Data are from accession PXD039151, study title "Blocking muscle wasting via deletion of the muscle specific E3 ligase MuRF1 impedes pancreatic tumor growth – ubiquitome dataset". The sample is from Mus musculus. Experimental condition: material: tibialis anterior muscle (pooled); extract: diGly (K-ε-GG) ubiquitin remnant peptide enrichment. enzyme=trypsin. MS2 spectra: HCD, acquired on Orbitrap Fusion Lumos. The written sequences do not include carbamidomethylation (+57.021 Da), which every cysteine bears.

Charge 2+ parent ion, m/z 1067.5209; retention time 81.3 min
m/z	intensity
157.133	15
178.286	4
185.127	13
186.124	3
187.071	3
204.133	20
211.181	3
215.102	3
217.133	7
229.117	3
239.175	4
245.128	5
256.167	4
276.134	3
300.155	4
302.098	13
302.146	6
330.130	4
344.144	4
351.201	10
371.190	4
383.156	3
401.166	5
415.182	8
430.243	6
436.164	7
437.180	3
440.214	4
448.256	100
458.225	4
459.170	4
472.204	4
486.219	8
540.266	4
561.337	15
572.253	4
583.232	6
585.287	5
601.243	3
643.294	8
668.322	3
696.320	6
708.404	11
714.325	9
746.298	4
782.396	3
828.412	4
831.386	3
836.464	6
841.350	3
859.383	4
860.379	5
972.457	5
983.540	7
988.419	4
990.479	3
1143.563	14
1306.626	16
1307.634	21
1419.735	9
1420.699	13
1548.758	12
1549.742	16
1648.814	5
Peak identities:
a2: 157.13
b2: 185.13
y2-H2O: 186.12
internal-AD: 187.07
y2: 204.13
internal-DV: 215.10
internal-PF-CO: 217.13
internal-VE: 229.12
internal-PF: 245.13
b3: 256.17
internal-FQ: 276.13
internal-LAD: 300.16
internal-ADD: 302.10
internal-DDV: 330.13
internal-DVE: 344.14
y3: 351.20
b4: 371.19
internal-ADDV: 401.17
internal-LADD: 415.18
y4-H2O: 430.24
internal-CFQ: 436.16
y4: 448.26
a5: 458.23
internal-DDVE: 459.17
b5: 486.22
y5: 561.34
internal-CFQF: 583.23
b6: 585.29
b7-H2O: 696.32
y6: 708.40
b7: 714.33
y7: 836.46
b9-H2O: 972.46
y8: 983.54
b9: 990.48
y9: 1143.56
y10: 1306.63
y10 M+1: 1307.63
y12: 1548.76
Suggested sequence: ALADDVELYCFQFLPFGK via the M+1 peak
Confidence: 90%
PTMs: only the fixed ones
Formula: C101H145N21O28S
Backbone bonds with an ion: 15 of 17